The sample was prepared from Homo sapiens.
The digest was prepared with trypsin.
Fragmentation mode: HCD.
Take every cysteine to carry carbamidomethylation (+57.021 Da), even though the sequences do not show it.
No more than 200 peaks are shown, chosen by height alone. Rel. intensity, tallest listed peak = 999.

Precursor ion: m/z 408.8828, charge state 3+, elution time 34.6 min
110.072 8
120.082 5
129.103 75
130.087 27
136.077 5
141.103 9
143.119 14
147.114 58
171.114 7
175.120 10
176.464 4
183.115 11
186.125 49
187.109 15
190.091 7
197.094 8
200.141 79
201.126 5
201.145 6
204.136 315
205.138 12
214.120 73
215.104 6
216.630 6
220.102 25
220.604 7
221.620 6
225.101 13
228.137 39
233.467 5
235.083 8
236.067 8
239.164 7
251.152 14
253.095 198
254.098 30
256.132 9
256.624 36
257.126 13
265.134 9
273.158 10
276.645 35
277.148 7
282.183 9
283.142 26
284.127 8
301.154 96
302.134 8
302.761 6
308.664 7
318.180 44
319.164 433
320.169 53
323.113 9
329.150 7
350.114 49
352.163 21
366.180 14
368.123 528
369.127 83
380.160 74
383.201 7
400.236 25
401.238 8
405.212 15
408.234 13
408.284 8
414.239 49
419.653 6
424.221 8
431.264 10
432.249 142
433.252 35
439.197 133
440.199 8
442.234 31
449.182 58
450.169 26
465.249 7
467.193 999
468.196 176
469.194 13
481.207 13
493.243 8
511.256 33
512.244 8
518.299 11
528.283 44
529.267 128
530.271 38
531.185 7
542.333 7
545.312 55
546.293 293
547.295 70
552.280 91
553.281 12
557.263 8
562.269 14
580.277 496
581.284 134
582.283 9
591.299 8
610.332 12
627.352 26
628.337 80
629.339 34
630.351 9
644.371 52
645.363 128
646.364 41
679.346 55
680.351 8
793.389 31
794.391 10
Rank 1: DHDVIVNIN(deam)GK (99%)
Mods: deamidation on N9 | Calculated monoisotopic mass: 1223.6146 Da | Precursor mass error: +9.7 ppm | Explained intensity: 87% | Bonds covered: 9 of 10 | Source protein: Serine protease HTRA4 (HTRA4, P83105) | Protein positions: 428-438 | Measured neutral mass: 1223.627 Da
Interpreted peaks: b4 467.193 | b3 368.123 | b5 580.277 | y3 319.164 | y2 204.136 | y5 546.293 | b2 253.095 | b4 isotope 468.196 | y4 432.249 | b5 isotope 581.284 | a4 439.197 | y5-17 529.267 | y6 645.363 | y3-18 301.154 | a5 552.280 | b3 isotope 369.127 | y6-17 628.337 | int NI-28 200.141 | y1-18 129.103 | int VN 214.120 | y5 isotope 547.295 | y1 147.114 | b4-18 449.182 | b6 679.346 | y3 isotope 320.169 | b3-18 350.114 | y2-18 186.125 | y4-18 414.239 | y6 isotope 646.364 | int NI 228.137 | y5-17 isotope 530.271 | y4 isotope 433.252 | y6-17 isotope 629.339 | b9(2+) 511.256 | b7 793.389 | int VNIN(deam) 442.234 | b2 isotope 254.098 | y1-17 130.087 | int HDV 352.163 | y2-17 187.109 | b5-18 562.269 | a2 225.101 | y2 isotope 205.138 | a5 isotope 553.281 | b7 isotope 794.391 | y5-17(2+) 265.134 | b5 2nd isotope 582.283 | y3-17 302.134 | a4 isotope 440.199 | imm(H) 110.072 | b6 isotope 680.351 | b2-18 235.083 | int HDVI 465.249 | int DV 215.104 | int NI-28 isotope 201.145 | y4(2+) 216.630